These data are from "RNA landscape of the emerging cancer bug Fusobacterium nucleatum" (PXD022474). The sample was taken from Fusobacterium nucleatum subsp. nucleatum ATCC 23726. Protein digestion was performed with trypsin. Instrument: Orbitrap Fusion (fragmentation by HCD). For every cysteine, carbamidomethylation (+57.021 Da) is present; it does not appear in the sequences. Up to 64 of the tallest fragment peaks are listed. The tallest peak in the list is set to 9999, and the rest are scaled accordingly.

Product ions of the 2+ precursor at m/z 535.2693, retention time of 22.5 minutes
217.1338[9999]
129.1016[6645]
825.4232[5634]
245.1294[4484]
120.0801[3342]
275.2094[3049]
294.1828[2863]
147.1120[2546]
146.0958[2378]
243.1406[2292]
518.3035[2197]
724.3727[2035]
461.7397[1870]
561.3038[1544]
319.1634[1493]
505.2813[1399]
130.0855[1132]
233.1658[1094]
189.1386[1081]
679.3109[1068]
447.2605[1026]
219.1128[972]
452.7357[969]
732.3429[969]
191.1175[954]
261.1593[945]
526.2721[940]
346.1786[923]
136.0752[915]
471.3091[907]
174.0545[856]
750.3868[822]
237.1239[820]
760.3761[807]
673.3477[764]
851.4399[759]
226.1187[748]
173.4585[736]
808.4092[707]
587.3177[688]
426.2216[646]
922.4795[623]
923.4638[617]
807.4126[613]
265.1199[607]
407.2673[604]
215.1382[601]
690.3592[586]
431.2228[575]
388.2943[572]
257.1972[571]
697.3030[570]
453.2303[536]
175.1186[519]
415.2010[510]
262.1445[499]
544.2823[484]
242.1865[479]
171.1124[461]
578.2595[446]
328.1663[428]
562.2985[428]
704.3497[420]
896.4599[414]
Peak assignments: none made
Top candidate: no peptide assigned
Precursor neutral mass: 1068.524 Da